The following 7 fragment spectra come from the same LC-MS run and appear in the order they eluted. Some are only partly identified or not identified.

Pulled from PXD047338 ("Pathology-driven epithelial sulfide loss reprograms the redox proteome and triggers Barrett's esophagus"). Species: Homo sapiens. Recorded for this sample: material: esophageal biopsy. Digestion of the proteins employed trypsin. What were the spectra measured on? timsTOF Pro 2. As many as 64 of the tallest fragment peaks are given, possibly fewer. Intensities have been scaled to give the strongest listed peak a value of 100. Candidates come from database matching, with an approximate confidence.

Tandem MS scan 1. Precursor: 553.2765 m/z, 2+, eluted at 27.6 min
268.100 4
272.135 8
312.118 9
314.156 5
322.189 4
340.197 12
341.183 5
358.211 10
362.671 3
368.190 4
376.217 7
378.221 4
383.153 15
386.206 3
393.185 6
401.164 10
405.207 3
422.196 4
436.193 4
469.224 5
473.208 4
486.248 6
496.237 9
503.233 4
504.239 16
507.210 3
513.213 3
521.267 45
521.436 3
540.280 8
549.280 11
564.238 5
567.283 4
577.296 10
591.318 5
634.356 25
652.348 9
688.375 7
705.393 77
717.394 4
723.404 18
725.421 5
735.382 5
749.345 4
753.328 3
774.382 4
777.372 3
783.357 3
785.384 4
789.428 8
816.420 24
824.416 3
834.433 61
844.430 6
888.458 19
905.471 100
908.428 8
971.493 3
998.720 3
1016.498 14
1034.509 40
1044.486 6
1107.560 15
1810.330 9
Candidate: AEAEALYQT[Dehydrated]K
Conf.: 90%
Alternative assignments: none
Theoretical neutral mass: 1104.5451 Da
Explained intensity: 65%
Explained peaks: 905.471 y8 | 705.393 y6 | 834.433 y7 | 521.267 y4 | 1034.509 y9 | 634.356 y5 | 816.420 y7-H2O | 888.458 y8-NH3 | 504.239 y4-NH3 | 383.153 b4-H2O | 1016.498 y9-H2O | 340.197 y3-H2O | 358.211 y3 | 401.164 b4 | 688.375 y6-NH3 | 341.183 y3-NH3 | 567.283 b6-H2O

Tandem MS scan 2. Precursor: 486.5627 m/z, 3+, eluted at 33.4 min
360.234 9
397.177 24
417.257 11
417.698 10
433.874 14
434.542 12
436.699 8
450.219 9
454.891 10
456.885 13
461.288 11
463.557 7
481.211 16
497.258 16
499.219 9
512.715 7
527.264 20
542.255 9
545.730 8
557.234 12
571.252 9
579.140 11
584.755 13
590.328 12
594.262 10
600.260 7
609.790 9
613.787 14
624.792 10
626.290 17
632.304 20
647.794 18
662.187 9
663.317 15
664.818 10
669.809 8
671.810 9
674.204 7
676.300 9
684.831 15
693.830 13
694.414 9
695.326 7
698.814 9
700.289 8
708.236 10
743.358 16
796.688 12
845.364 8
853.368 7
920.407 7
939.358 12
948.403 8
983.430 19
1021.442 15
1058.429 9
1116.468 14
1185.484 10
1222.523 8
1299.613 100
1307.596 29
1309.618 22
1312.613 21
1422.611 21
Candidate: ASLENSLEETKGR + an aluminium ion in place of three protons (+23.958 Da) (site open)
Conf.: 90%
Alternative assignments: none
Explained peaks: 1299.613 y11 | 684.831 y12-H2O^2+ | 613.787 b11^2+ | 693.830 y12^2+ | 584.755 y10-H2O^2+ | 590.328 y5 | 461.288 y4 | 360.234 y3

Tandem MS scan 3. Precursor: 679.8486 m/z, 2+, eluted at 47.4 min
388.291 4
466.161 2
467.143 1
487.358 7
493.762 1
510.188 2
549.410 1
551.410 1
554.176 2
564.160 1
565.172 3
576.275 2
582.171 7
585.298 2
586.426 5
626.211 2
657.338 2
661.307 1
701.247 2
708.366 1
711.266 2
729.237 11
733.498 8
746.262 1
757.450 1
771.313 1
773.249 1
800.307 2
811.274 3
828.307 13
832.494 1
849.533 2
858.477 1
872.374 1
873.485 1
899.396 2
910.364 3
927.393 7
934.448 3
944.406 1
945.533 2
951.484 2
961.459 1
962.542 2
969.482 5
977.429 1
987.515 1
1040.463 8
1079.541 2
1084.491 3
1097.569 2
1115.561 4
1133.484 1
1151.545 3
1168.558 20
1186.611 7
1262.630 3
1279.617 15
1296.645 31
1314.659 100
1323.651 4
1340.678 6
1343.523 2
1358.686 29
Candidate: TAAENDFVVLKK plus an aluminium ion in place of three protons (+23.958 Da), site not determined
Conf.: 40%
Alternative assignments: none
Explained peaks: 1358.686 precursor | 733.498 y6 | 487.358 y4 | 1186.611 y10 | 586.426 y5 | 388.291 y3 | 1115.561 y9 | 1084.491 b10 | 626.211 b6 | 945.533 y8-NH3 | 585.298 y10-NH3^2+ | 1097.569 y9-H2O

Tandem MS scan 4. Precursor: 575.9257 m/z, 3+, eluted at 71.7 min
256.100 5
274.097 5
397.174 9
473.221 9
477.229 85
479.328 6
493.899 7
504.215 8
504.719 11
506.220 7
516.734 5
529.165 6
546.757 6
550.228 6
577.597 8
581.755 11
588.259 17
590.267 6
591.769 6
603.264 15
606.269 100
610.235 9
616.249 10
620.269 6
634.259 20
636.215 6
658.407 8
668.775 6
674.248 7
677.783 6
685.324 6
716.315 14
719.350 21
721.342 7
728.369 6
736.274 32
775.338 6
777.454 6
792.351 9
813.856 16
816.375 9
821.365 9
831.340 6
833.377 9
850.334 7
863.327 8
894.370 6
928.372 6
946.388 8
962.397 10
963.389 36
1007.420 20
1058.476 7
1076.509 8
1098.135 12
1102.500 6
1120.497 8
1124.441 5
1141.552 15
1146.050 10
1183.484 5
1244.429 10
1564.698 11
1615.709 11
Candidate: VDIDTPDINIEGSEGK, carrying an aluminium ion in place of three protons (+23.958 Da) at an undetermined site
Conf.: 40%
Alternative assignments: none
Explained peaks: 606.269 y6 | 477.229 y5 | 719.350 y7 | 1007.420 b9 | 588.259 y6-H2O | 813.856 y15^2+ | 816.375 y8-NH3 | 1120.497 b10 | 591.769 y11^2+ | 1102.500 b10-H2O

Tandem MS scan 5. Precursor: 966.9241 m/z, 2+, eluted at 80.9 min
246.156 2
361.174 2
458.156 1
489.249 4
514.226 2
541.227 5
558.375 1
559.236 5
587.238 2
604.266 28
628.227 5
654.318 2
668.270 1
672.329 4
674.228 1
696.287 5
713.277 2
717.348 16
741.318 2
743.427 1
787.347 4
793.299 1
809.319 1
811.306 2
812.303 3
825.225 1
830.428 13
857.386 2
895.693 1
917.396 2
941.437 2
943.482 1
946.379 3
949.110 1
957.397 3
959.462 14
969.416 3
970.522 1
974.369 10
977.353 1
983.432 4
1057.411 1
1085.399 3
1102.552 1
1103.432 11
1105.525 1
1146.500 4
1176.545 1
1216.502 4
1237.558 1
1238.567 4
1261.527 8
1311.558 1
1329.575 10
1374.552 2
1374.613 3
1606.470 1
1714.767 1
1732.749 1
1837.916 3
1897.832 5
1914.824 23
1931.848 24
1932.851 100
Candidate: AEDGSVIDYELIDQDAR and an aluminium ion in place of three protons (+23.958 Da), position not fixed by the fragments
Conf.: 90%
Alternative assignments: none
Source protein: Annexin A2 (ANXA2, P07355)
Species: Homo sapiens
Explained peaks: 1932.851 precursor | 604.266 y5 | 717.348 y6 | 830.428 y7 | 1103.432 b10 | 1329.575 b12 | 1261.527 y10 | 541.227 b6-H2O | 559.236 b6 | 787.347 b8 | 489.249 y4 | 1146.500 y9 | 1216.502 b11 | 672.329 b7 | 983.432 y8 | 1374.613 y11 | 1085.399 b10-H2O | 246.156 y2 | 654.318 b7-H2O | 587.238 y5-NH3 | 1732.749 y15 | 1311.558 b12-H2O | 1714.767 y15-H2O

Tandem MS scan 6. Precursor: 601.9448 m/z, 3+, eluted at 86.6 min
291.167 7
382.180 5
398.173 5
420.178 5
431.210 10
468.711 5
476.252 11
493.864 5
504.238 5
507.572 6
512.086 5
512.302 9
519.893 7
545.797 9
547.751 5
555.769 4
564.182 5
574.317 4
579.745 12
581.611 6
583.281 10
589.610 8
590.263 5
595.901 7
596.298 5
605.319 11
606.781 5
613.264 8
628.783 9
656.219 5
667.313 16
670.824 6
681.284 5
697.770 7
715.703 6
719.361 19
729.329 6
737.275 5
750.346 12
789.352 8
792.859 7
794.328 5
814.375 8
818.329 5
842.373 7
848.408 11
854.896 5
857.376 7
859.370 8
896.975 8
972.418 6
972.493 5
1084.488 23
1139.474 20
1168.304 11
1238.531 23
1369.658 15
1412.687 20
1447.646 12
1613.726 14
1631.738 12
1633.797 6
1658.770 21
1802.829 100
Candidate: GADFLVTEVENGGSLGSK with an aluminium ion in place of three protons (+23.958 Da); the site is not settled
Conf.: 40%
Alternative assignments: none
Explained peaks: 1238.531 b12-H2O | 1658.770 y16-NH3 | 719.361 y8 | 848.408 y9 | 605.319 y7 | 857.376 b8 | 291.167 y3 | 504.238 b5

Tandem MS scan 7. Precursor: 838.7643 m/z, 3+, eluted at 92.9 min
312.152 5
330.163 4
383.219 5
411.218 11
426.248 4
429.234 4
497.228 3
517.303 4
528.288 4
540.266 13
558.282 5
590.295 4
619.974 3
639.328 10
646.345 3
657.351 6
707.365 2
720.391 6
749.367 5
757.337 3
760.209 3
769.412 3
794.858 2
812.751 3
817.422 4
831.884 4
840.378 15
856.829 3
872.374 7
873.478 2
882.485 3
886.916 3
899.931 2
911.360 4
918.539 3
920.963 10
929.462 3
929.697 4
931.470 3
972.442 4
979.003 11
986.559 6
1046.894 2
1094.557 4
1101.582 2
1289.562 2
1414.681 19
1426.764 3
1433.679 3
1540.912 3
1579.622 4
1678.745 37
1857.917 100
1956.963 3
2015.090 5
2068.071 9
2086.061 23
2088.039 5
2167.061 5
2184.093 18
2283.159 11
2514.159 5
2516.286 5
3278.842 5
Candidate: ETVVEVPQVTW[Oxidation]EDIGGLEDVKR
Conf.: 35%
Alternative assignments: none
Explained peaks: 1857.917 y16 | 2086.061 y18 | 1414.681 y12-H2O | 540.266 b5-H2O | 979.003 y17^2+ | 411.218 b4-H2O | 920.963 y16-NH3^2+ | 639.328 b6-H2O | 2068.071 y18-H2O | 986.559 y9 | 657.351 b6 | 2167.061 y19-H2O | 558.282 b5 | 312.152 b3-H2O | 330.163 b3 | 517.303 y4 | 429.234 b4 | 929.462 y16^2+ | 646.345 y5 | 1101.582 y10 | 873.478 y8